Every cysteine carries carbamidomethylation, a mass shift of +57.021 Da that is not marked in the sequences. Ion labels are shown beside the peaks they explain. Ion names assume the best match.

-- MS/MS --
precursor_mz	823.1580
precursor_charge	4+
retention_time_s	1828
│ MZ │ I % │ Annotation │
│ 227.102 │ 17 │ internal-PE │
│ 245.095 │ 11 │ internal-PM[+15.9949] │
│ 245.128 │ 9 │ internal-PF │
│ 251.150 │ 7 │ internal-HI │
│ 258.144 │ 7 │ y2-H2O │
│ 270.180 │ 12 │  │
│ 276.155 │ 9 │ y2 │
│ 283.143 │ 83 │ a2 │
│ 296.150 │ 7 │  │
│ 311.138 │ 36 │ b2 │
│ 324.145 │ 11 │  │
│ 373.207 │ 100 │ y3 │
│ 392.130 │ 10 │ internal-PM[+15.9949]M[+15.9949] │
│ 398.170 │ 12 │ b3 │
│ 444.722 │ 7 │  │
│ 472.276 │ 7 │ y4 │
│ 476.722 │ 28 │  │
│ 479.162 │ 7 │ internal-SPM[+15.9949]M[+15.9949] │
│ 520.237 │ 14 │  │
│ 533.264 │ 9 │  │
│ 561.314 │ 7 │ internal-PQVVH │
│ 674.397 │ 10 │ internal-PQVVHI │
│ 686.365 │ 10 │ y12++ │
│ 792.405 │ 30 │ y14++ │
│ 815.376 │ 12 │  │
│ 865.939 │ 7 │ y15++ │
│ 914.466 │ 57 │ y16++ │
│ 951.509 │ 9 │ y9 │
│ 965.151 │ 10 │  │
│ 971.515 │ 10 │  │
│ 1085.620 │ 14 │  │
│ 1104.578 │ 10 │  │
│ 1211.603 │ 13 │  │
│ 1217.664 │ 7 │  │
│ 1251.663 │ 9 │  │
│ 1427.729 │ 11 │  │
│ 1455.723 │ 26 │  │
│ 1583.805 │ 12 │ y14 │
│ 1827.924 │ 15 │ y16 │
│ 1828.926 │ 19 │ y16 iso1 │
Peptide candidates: {"YFSPM[+15.9949]M[+15.9949]PQVVHIPFPDTYRPPEGVVPEK": "strong, 90%"}
Mods: oxidation on M5 and oxidation on M6
Calculated monoisotopic mass: 3288.5988 Da
Error: +1.2 ppm
Intensity explained: 70%
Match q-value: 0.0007

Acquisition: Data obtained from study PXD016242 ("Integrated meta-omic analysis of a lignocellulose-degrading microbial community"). Sample conditions: organism: SEM1b microbial consortium (Ruminiclostridium thermocellum, Coprothermobacter proteolyticus, Methanothermobacter thermautotrophicus and others); material: cells from culture; medium: spruce cellulose medium; time: 18 h. For digestion, trypsin was used. Data were collected with HCD fragmentation on Q Exactive.